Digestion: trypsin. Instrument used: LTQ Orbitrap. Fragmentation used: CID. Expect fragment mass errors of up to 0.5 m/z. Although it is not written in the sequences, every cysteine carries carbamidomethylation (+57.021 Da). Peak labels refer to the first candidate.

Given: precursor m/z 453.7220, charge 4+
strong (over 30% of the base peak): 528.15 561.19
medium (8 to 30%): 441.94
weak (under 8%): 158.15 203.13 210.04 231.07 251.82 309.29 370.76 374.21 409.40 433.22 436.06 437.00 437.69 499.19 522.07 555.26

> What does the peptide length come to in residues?
Residues: 16.

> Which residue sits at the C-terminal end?
It is arginine (R).

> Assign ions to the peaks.
309.29 -> y5²⁺ | 409.40 -> y7²⁺ +AE | 528.15 -> y14³⁺ | 561.19 -> y15³⁺ +V | 231.07 -> b2 +MV | 203.13 -> a2

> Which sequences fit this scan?
1. MVSDAAKYEAEDKAQR, probability 99%

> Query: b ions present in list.
b2.

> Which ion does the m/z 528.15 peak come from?
That's y14³⁺ at m/z 528.15, in other words the last 14 residues (SDAAKYEAEDKAQR), charge 3+.

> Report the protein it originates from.
Heat shock protein 70 (Tb11.01.3110, Q383E5), residues 521 to 536.

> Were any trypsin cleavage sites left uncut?
Cleavage did not occur after K7 and K13; the total is 2.